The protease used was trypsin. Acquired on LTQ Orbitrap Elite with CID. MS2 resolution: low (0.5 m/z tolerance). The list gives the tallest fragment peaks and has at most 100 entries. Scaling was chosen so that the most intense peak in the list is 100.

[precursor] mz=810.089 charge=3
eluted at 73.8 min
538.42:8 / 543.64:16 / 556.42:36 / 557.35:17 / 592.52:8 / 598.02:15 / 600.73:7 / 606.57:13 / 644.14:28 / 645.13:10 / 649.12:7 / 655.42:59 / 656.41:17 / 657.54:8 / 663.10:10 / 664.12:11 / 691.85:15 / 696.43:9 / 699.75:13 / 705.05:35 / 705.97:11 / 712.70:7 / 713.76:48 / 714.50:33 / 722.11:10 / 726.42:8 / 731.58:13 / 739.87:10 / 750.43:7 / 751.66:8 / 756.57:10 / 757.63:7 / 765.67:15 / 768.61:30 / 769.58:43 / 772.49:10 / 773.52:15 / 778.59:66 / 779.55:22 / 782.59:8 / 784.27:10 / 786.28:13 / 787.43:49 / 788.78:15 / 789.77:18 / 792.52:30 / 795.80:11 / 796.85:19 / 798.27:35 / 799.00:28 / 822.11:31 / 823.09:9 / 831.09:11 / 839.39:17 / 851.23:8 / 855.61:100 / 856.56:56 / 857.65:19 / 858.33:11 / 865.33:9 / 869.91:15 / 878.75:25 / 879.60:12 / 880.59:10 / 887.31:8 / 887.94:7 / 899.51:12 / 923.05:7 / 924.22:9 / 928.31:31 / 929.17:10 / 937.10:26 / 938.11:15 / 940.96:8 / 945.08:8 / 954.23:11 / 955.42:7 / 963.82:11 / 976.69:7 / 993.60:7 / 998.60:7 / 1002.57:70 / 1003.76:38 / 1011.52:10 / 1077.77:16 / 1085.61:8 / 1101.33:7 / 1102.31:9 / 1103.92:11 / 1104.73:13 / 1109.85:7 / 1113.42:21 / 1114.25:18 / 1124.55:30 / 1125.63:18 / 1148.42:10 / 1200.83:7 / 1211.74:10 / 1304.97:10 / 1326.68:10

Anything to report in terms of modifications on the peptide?
None to report.

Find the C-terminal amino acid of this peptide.
It is lysine (K).

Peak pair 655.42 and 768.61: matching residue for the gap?
With a residue mass of 113.08, leucine or isoleucine (L/I) matches the gap of 113.19.

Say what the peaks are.
556.42: y6+, 655.42: y7+ +V, 768.61: y8+ +I, 855.61: y9+ +S, 1002.57: y10+ +F, 963.82: y19++, 1109.85: y21++ +YE, 839.39: b7+, 1011.52: b9+ +DG, 1124.55: b10+ +I, 606.57: b11++ +S, 713.76: b13++ +NT, 787.43: b14++ +F, 831.09: b15++ +S, 887.31: b16++ +I, 937.10: b17++ +V, 538.42: y6-H2O+, 750.43: y8-H2O+, 705.05: b13-H2O++, 778.59: b14-H2O++, 822.11: b15-H2O++, 976.69: b18-H2O++, 557.35: y6+ 13C, 656.41: y7+ 13C, 856.56: y9+ 13C, 1003.76: y10+ 13C, 1125.63: b10+ 13C

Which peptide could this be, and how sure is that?
* LPYEHAQDGISNTFSIVPAALGK | firm

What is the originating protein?
Formate acetyltransferase (plfB, A0AAX3H071), residues 642 to 664; number of other genes with the same peptide: 2.

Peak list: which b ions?
b7, b9, b10, b11, b13, b14, b15, b16 and b17.